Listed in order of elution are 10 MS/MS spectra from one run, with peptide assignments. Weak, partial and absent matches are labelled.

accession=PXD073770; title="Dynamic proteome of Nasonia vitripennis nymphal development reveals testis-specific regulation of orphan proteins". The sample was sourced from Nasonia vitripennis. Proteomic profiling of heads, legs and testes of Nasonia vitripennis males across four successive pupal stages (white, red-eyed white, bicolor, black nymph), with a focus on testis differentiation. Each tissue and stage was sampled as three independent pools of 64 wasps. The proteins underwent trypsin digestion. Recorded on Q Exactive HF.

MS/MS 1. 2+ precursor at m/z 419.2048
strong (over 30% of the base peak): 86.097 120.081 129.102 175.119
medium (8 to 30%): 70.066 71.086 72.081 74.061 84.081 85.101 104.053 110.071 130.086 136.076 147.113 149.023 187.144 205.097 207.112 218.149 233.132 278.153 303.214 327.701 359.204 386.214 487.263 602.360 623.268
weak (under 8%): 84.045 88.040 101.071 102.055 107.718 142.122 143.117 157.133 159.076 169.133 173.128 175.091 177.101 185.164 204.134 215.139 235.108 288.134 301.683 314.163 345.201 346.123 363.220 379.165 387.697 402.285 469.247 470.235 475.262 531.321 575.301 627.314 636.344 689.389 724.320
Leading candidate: LTSEEMK - 0.40 / none of these - 0.60
Marked peaks:
74.061 imm T
84.045 imm E-H2O
84.081 imm K-NH3
86.097 imm L/I
102.055 imm E
104.053 imm M
129.102 y1-H2O+
130.086 y1-NH3+
147.113 y1+
187.144 a2+
215.139 b2+
278.153 y2+
346.123 int. SEE
623.268 y5+
724.320 y6+

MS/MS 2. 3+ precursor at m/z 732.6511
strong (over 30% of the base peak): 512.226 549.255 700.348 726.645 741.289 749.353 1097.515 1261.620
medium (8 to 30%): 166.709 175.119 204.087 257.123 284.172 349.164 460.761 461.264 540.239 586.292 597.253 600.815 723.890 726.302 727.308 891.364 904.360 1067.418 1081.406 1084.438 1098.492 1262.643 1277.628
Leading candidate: no peptide assigned

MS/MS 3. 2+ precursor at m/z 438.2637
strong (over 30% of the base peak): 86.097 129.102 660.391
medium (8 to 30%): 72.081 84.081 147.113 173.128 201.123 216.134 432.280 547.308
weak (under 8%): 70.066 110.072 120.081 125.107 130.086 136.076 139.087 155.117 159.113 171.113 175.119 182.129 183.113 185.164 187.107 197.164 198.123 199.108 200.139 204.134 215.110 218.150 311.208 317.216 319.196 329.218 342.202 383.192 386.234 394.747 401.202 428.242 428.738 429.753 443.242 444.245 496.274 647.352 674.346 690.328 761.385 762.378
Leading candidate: SKLDITAK - 0.90
Marked peaks:
84.081 imm K-NH3
86.097 imm L/I
129.102 y1-H2O+
130.086 y1-NH3+
147.113 y1+
198.123 b2-H2O+
199.108 b2-NH3+
200.139 y2-H2O+
201.123 y2-NH3+
216.134 b2+
218.150 y2+
311.208 b3-H2O+
319.196 y3+
329.218 b3+
342.202 int. LDI
386.234 y7-NH3++
394.747 y7++
401.202 int. DITA
429.753 prec-NH3++
432.280 y4+
444.245 b4+
547.308 y5+
660.391 y6+

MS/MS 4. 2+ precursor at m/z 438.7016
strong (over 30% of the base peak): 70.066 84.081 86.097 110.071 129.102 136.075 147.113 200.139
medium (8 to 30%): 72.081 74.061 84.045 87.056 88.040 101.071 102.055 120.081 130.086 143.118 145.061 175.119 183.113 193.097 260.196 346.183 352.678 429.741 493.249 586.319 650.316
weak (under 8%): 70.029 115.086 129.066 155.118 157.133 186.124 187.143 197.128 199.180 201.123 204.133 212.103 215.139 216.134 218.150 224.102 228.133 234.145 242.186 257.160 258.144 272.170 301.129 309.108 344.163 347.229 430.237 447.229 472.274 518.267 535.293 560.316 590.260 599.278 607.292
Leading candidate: DGPNFGNR - 0.85 / none of these - 0.15
Marked peaks:
70.066 imm P
87.056 imm N
88.040 a1+
120.081 imm F
145.061 a2+
175.119 y1+
344.163 y6-NH3++
346.183 y3+
352.678 y6++
493.249 y4+
590.260 y5-NH3+
607.292 y5+

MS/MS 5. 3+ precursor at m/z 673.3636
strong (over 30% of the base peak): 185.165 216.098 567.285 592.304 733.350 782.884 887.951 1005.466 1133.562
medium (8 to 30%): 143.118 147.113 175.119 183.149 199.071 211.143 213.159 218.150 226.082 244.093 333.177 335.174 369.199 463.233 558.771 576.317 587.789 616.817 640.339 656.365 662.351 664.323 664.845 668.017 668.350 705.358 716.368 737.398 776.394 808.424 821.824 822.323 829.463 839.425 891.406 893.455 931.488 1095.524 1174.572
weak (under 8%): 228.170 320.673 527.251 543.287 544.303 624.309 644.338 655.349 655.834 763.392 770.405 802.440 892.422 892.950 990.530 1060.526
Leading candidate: no reliable match

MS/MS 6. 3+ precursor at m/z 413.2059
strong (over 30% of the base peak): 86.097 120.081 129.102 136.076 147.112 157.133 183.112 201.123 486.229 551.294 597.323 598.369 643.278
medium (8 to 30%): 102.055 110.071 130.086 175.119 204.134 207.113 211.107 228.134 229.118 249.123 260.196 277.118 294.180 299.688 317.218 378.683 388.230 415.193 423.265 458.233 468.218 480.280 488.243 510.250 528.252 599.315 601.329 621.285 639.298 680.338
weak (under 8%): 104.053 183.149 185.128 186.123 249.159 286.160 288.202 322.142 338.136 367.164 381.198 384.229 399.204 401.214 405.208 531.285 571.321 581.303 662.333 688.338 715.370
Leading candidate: EREAIESEFK - 0.95
Marked peaks:
86.097 imm L/I
102.055 a1+
120.081 imm F
129.102 y1-H2O+
130.086 y1-NH3+
147.112 y1+
294.180 y2+
405.208 y3-H2O+
415.193 b3+
458.233 a4+
468.218 b4-H2O+
486.229 b4+
510.250 y4+
571.321 a5+
581.303 b5-H2O+
599.315 b5+
621.285 y5-H2O+
639.298 y5+

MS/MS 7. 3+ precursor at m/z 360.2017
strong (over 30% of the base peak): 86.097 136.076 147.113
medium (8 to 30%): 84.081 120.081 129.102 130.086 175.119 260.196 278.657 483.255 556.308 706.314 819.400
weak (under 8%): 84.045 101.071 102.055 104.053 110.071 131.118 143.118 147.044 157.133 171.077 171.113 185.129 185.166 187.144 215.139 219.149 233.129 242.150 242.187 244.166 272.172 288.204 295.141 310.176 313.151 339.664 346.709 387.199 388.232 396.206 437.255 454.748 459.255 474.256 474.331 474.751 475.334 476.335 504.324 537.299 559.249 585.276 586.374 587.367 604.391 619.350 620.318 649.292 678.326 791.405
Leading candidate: LGTDREFLK - 0.80 / none of these - 0.20
Marked peaks:
84.045 imm E-H2O
84.081 imm K-NH3
86.097 imm L/I
102.055 imm E
120.081 imm F
129.102 y1-H2O+
130.086 y1-NH3+
143.118 a2+
147.113 y1+
171.113 b2+
242.187 y2-H2O+
244.166 a3+
260.196 y2+
346.709 y5++
454.748 y7++
474.256 y8-H2O++
483.255 y8++
791.405 a7+
819.400 b7+

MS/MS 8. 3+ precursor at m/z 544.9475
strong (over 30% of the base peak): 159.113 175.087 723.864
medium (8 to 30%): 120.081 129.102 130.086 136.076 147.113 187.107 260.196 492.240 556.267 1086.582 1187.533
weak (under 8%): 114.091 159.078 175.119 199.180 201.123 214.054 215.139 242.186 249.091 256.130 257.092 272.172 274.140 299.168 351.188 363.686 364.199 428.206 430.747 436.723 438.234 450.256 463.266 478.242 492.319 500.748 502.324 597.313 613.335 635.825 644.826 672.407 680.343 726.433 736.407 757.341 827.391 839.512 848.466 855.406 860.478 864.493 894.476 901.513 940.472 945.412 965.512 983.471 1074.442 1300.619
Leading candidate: unidentified

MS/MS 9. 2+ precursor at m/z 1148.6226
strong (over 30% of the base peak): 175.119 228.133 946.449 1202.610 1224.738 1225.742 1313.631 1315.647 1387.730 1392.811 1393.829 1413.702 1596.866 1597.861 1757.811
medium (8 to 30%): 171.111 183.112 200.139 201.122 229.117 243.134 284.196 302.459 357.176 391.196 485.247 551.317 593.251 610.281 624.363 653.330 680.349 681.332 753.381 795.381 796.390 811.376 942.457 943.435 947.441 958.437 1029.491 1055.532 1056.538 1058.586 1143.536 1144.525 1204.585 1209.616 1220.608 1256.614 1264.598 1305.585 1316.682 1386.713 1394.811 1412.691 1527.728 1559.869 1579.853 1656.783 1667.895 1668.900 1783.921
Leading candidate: unknown
Several fragments fit a peptide of similar m/z: LNYFTEDVGLNAFYYYFR, charge 2, m/z 1148.04; its peaks: y1+ 175.119, b2+ 228.133, b3+ 391.196, y3+ 485.247, y5+ 811.376, y9+ 1256.614, y10+ 1313.631, y11+ 1412.691, y12+ 1527.728, y14+ 1757.811

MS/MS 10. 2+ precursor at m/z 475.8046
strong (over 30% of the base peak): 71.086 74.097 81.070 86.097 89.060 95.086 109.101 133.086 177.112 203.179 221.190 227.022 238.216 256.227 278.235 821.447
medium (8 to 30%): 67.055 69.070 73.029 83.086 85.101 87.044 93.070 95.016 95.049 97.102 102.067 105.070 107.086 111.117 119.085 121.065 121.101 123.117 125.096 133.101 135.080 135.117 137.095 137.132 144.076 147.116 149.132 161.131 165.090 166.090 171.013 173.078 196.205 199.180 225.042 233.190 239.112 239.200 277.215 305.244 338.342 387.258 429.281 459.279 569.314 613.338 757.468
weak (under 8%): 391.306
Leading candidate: KLLHRAGR - 0.35 / none of these - 0.65
Marked peaks:
86.097 imm L/I
459.279 y4+